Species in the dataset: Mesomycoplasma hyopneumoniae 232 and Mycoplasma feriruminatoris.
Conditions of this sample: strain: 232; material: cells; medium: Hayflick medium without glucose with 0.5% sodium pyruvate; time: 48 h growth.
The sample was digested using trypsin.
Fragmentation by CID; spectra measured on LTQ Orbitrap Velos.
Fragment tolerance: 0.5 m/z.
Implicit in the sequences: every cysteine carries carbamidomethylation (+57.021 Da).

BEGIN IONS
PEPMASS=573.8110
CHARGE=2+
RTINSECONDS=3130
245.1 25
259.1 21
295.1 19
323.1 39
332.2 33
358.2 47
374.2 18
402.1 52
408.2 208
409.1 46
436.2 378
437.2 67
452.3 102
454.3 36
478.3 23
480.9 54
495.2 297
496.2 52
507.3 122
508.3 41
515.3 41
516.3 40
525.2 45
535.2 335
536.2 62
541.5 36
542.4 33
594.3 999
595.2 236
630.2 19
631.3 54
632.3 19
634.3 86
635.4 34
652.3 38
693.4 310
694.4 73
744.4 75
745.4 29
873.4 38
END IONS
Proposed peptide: EGGPLVVYNAK (0.99)
Mods: none | Elemental formula: C52H83N13O16 | Calculated mass: 1145.6081 Da | Backbone bonds with an ion: 6 of 10 | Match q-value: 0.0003 | Taxon: Mesomycoplasma hyopneumoniae
Annotated peaks:
b4-H2O+	323.1
y3+	332.2
b5-H2O+	436.2
b5-H2O+ iso1	437.2
y8++	452.3
b5+	454.3
y4-NH3+	478.3
y9++	480.9
y4+	495.2
y4+ iso1	496.2
a6+	525.2
b6-H2O+	535.2
b6-H2O+ iso1	536.2
y5+	594.3
y5+ iso1	595.2
b7-H2O+	634.3
b7-H2O+ iso1	635.4
b7+	652.3
y6+	693.4
y6+ iso1	694.4